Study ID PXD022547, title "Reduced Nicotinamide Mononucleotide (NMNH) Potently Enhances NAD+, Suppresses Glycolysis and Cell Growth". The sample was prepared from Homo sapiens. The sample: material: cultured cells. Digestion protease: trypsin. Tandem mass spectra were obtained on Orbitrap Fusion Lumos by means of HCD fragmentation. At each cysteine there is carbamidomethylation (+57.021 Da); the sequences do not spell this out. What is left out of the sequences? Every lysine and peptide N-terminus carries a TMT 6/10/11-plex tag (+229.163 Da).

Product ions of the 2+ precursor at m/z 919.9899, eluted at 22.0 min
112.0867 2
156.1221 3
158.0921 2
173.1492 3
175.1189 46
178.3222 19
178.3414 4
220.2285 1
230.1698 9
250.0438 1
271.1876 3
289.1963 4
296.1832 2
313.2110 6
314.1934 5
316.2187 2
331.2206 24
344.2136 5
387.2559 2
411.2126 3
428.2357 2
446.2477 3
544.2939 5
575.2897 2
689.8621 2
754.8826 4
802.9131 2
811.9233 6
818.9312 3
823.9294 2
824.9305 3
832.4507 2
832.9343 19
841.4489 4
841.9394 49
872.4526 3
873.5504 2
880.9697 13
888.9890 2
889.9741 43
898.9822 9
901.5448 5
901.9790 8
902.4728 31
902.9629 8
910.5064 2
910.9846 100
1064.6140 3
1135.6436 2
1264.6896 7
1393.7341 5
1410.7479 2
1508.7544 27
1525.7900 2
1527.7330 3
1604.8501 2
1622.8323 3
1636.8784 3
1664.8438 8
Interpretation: NAEKYAEEDRR (confidence 99%)
PTMs: only the fixed ones; Precursor mass error: -1.9 ppm; Intensity explained: 54%; Bonds covered: 9 of 10; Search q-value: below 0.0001; Precursor neutral mass: 1837.965 Da; Order not shown by the fragments: A2-E3
Fragment annotation: R-NH3 immonium = 112.0867; y1-NH3 = 158.0921; y1 = 175.1189; tag ion = 230.1698; y2-H2O = 313.2110; y2-NH3 = 314.1934; a1 = 316.2187; y2 = 331.2206; b1 = 344.2136; a2 = 387.2559; y3-H2O = 428.2357; y3 = 446.2477; b3 = 544.2939; y4 = 575.2897; b9++ = 754.8826; b10-H2O++ = 823.9294; b10++ = 832.9343; a4 = 873.5504; b4 = 901.5448; prec-H2O++ = 910.9846; b5 = 1064.6140; b6 = 1135.6436; b7 = 1264.6896; b8 = 1393.7341; b9 = 1508.7544; b10 = 1664.8438